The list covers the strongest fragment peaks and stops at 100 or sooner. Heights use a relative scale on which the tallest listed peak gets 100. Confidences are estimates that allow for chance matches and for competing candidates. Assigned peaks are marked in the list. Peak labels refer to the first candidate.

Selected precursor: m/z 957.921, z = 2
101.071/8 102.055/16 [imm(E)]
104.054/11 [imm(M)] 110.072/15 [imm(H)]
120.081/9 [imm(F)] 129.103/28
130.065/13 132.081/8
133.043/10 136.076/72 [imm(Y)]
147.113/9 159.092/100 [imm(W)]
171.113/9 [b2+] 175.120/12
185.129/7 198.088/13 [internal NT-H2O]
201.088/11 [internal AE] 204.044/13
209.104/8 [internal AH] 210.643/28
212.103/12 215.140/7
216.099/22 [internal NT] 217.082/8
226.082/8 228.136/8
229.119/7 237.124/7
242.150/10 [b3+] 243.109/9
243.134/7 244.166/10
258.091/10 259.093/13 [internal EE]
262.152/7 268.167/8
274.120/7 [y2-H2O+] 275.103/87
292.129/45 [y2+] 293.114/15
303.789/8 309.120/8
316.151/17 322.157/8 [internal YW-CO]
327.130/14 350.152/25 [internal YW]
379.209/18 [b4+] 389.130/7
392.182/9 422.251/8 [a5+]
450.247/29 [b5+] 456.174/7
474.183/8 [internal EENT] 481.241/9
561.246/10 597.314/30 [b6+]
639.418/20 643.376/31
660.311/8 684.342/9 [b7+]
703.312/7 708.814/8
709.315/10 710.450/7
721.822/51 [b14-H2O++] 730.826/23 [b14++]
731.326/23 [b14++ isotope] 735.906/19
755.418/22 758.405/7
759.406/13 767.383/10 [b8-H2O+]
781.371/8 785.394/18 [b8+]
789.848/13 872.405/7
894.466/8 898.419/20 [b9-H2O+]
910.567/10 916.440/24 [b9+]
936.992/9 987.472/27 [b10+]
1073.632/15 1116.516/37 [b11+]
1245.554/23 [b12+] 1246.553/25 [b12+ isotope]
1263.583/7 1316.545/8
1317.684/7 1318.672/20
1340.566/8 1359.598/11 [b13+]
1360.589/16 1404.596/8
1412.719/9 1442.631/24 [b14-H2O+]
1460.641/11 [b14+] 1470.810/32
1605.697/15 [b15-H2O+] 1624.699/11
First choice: AVAHAFSTMAEENTYWS - very strong
Molecular formula: C85H119N21O28S
Theoretical neutral mass: 1913.8254 Da
Bond coverage: 14 of 16
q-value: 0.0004
Protein: Failed axon connections homolog (LOC116292858, A0A6P8HM51)
Protein positions: 151-167
Measured neutral mass: 1913.827 Da
Peptide ends: one end was not made by the enzyme

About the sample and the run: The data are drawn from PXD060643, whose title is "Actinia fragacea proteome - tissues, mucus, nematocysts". The material is from Actinia fragacea. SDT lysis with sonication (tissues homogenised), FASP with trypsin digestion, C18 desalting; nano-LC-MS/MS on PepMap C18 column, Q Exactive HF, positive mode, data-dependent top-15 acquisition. Sample details: extract: SDT buffer protein extract, trypsin digest. Enzyme used for proteolysis: trypsin. Which instrument and fragmentation? Q Exactive HF and HCD.